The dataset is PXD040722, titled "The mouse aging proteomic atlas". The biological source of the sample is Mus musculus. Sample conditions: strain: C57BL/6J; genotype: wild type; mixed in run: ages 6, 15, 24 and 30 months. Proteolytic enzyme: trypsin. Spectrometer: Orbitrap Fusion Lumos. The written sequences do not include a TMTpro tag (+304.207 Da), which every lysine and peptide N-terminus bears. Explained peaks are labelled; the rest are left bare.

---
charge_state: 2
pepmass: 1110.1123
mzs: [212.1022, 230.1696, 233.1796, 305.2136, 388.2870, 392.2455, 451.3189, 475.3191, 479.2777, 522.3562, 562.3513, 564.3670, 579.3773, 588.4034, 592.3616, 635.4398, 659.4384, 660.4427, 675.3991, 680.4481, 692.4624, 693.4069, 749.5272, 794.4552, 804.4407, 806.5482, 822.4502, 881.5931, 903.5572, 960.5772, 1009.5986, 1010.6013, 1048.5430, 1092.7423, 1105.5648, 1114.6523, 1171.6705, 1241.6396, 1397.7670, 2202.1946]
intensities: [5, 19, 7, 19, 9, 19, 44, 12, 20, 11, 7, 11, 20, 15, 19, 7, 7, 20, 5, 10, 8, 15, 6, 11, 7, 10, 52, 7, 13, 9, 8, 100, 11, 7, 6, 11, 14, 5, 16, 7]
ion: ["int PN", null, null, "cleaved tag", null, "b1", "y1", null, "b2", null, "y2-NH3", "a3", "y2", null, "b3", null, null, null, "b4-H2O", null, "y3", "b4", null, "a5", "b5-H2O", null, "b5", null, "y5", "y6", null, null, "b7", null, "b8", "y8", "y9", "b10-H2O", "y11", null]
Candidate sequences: {"SSITEPEGPGGPNIQK": 0.99}
Modifications: only the fixed ones; Formula: C84[13C]14H161N21[15N]4O32; Calculated monoisotopic mass: 2218.2091 Da; Precursor mass error: +0.4 ppm; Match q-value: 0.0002; Observed mass: 2218.210 Da